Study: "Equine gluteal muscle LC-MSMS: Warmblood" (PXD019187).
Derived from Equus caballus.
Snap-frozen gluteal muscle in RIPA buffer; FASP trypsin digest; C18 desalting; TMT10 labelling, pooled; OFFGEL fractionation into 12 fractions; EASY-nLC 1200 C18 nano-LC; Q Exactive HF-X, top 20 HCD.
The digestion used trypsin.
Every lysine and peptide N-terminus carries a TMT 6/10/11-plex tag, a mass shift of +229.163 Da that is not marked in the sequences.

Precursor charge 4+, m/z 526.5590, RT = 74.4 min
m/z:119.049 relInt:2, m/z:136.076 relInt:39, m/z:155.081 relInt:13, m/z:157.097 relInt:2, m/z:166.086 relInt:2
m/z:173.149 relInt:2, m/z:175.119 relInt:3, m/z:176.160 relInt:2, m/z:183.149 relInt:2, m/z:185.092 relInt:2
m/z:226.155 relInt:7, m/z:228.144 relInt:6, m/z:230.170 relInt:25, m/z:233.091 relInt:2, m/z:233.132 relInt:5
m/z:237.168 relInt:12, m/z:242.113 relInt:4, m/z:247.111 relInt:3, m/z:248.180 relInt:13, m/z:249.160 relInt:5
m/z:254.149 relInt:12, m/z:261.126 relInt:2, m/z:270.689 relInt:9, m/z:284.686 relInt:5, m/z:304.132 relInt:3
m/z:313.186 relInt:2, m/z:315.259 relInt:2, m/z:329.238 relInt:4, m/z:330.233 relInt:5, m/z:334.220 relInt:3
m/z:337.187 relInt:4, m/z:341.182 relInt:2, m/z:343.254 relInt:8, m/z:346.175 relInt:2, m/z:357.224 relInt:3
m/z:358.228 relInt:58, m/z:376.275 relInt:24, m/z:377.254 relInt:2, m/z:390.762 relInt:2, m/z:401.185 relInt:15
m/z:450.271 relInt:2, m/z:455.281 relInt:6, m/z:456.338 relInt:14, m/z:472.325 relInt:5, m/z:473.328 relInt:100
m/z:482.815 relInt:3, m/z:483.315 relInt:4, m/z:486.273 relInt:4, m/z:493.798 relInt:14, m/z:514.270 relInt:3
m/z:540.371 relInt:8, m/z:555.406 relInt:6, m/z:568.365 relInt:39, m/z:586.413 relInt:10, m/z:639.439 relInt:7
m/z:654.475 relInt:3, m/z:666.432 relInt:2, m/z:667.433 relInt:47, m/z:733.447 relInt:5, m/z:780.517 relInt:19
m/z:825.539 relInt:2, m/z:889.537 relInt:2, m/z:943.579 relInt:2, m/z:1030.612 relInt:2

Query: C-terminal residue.
Residue: lysine (K).

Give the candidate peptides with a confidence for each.
#1 QPLVIYSSPGVM(ox)LPK (confidence 99%)

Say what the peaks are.
- Imm-Y, 136.076
- int PG, 155.081
- int GV, 157.097
- int SP, 185.092
- cleaved tag, 230.170
- int M(ox)L-CO, 233.132
- y(2)(2+), 237.168
- int SPG, 242.113
- int VM(ox), 247.111
- int PGV, 254.149
- int M(ox)L, 261.126
- int GVM(ox), 304.132
- a(1), 330.233
- int SPGV, 341.182
- b(1), 358.228
- y(1), 376.275
- int PGVM(ox), 401.185
- b(2), 455.281
- y(2), 473.328
- y(7)(2+), 493.798
- int PGVM(ox)L, 514.270
- a(3), 540.371
- b(3), 568.365
- y(3), 586.413
- a(4), 639.439
- b(4), 667.433
- y(4), 733.447
- b(5), 780.517
- y(6)-CH4SO, 825.539
- y(6), 889.537
- b(6), 943.579
- b(7), 1030.612

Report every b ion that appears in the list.
b1, b2, b3, b4, b5, b6 and b7.

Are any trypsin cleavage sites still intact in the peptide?
No site was missed.

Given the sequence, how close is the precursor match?
The theoretical m/z is 526.5627, which gives an error of -6.9 ppm.

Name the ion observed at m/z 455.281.
m/z 455.281 is due to b(2), that is, the first 2 residues (QP), charge 1+.